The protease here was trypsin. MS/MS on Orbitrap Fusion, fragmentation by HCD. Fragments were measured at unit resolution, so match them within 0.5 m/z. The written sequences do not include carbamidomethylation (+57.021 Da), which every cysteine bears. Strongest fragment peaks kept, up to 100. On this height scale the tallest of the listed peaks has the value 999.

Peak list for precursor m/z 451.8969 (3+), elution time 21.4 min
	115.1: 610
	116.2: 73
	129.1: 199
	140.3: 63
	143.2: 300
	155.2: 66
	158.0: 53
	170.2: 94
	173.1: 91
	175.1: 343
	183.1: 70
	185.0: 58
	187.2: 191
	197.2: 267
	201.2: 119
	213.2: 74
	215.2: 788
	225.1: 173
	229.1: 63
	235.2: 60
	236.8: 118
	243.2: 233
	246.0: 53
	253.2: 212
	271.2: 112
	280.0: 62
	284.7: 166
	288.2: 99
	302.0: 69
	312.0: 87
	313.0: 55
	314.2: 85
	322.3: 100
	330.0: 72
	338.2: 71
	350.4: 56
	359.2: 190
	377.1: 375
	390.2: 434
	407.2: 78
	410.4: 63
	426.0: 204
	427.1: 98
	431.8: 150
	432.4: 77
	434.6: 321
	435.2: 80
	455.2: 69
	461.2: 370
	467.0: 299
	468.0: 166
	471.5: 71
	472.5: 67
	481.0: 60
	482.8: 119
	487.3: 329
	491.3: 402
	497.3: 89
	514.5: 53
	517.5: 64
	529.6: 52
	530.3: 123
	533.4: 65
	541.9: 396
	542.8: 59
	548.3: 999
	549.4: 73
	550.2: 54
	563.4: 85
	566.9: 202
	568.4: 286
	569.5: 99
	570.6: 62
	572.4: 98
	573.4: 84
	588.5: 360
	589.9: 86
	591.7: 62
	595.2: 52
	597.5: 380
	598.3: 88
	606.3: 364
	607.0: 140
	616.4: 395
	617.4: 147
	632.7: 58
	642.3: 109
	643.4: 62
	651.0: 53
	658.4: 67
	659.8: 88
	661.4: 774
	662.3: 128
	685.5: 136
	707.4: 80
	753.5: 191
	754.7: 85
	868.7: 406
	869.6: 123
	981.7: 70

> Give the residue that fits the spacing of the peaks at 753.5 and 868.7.
Between the peaks lies a gap of 115.2, matching aspartate (D), for which the residue mass is 115.0.

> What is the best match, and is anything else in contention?
AAETIDHEQALR (99%)

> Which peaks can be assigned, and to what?
a2 = 115.1; b2 = 143.2; y1 = 175.1; y2-NH3 = 271.2; y2 = 288.2; y3 = 359.2; y6 2+ = 377.1; b8 2+ or y7 2+ = 434.6; y4 = 487.3; y8 2+ = 491.3; y9 2+ = 541.9; y10 2+ = 606.3; y5 = 616.4; y5 isotope = 617.4; y11 2+ = 642.3; y6 = 753.5; y6 isotope = 754.7; y7 = 868.7; y7 isotope = 869.6; y8 = 981.7

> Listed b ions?
b2.

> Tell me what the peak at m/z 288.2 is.
What appears at m/z 288.2 is y2, namely the last 2 residues (LR), charge 1+.

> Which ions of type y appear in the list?
y1, y2, y3, y4, y5, y6, y7, y8, y9, y10 and y11.

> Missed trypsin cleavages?
No missed cleavages.